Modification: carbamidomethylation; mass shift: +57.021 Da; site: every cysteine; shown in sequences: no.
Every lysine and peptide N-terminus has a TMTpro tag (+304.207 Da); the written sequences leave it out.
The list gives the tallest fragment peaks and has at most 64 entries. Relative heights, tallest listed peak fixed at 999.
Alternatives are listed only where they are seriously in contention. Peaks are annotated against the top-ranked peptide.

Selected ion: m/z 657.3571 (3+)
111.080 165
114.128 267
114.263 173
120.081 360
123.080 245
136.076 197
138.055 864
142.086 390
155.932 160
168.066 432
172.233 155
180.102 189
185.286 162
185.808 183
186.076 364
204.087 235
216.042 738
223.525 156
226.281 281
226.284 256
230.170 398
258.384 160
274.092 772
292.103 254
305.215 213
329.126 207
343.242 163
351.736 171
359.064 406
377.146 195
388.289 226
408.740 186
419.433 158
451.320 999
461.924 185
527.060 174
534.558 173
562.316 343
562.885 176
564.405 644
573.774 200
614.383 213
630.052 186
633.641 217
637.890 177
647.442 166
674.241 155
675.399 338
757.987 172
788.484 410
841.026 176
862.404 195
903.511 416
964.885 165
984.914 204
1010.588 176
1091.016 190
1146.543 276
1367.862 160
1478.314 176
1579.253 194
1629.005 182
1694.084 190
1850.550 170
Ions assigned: y1 (451.32), y2 (564.41), b2 (562.32), b3 (675.40), b4 (788.48), b5 (903.51), b6 (1146.54), y3-64 (647.44), Y immonium (136.08), Y(ph) immonium (216.04), cleaved tag (305.22)
Peptide call: EQLIDY[Phospho]LM[Oxidation]LK
Confidence: very high
Error: +0.1 ppm | Matched intensity: 27% | Bonds covered: 7 of 9 | Observed mass: 1969.049 Da | Order not shown by the fragments: E1-Q2, L7-M8

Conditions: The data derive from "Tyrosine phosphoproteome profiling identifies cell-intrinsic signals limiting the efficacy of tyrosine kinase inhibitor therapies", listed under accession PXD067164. The sample was prepared from Homo sapiens. Conditions of this sample: material: cultured cancer cells; medium: RPMI-1640 with 10% FBS; extract: phosphotyrosine peptide immunoprecipitation then Fe-NTA enrichment. Proteolysis was carried out with trypsin. Peptides were fragmented with HCD and the spectra were recorded on Orbitrap Exploris 480.